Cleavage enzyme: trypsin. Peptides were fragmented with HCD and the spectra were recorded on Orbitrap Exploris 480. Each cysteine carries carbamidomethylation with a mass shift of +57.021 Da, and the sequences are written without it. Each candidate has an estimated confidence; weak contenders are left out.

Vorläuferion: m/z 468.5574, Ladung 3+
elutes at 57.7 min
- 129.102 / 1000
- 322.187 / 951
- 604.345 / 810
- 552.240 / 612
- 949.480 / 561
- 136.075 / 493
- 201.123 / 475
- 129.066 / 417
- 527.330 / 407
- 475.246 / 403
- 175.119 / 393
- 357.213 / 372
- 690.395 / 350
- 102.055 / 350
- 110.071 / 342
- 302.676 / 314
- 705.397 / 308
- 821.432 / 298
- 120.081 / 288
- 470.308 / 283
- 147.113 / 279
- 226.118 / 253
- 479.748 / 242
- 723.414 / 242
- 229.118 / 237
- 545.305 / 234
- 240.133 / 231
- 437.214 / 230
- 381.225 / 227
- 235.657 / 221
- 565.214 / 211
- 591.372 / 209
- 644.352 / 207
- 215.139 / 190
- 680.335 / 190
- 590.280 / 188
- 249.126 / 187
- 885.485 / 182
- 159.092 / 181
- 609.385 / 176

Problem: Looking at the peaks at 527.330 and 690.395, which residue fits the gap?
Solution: Delta = 163.065; match: tyrosine (Y) (residue mass 163.063).

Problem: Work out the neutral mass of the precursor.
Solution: The calculation (m/z − 1.00728) × 3 returns 1402.650 Da.

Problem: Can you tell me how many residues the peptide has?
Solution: Number of residues: 12.

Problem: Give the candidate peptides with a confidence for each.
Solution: ECGVHMYGPVVR [firm, 99%]

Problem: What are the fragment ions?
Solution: y1 = 175.12, y4 = 470.31, y4^2+ = 235.66, y5 = 527.33, y6 = 690.40, y7 = 821.43, y8^2+ = 479.75, b5-18 = 565.21, a1 = 102.06, immonium H = 110.07, immonium Y = 136.08

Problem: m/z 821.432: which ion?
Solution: m/z 821.432 is y7: the last 7 residues (MYGPVVR), charge 1+.

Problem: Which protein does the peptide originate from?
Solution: Glutathione-dependent formaldehyde-activating enzyme (gfA, Q1M3T9, Rhizobium johnstonii), residues 98 to 109 (shared; other genes: 1).

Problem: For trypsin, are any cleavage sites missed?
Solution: Missed sites: 0.